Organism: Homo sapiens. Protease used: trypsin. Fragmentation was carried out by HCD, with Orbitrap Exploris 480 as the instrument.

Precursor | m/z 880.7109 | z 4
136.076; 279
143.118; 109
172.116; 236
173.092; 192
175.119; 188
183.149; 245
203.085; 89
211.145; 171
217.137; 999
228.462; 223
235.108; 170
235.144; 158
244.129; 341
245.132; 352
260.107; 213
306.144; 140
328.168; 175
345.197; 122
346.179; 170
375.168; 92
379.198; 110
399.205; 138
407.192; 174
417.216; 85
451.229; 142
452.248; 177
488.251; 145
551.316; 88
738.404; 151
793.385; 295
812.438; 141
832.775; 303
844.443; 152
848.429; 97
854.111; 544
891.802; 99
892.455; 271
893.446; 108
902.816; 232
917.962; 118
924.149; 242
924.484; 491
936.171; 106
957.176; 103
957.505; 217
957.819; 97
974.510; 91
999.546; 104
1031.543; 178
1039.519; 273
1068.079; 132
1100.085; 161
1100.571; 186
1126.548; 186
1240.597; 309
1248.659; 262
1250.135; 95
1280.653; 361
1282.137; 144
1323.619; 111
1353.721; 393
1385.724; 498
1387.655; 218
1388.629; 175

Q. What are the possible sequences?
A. {"MITAAYVPLPTYHNLFPDSM[+15.9949]TATQLLVPSRR": 0.99}

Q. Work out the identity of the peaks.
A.
imm(Y) 136.08
y1 175.12
a2 217.14
int(TAA) 244.13
b2 245.13
int(AAY) 306.14
b3-H2O 328.17
b3 346.18
b4-H2O 399.21
int(TAAY) 407.19
b4 417.22
b5 488.25
y13++ 738.40
y15++ 844.44
y22+++ 854.11
y23+++ 891.80
y24+++ 924.15
y24+++ isotope 924.48
y25+++ 957.18
y25+++ isotope 957.51
y17++ 974.51
y18-CH4SO++ 999.55
y18++ 1031.54
y19++ 1100.09
y22-CH4SO++ 1248.66
y22++ 1280.65
y24-CH4SO++ 1353.72
y24++ 1385.72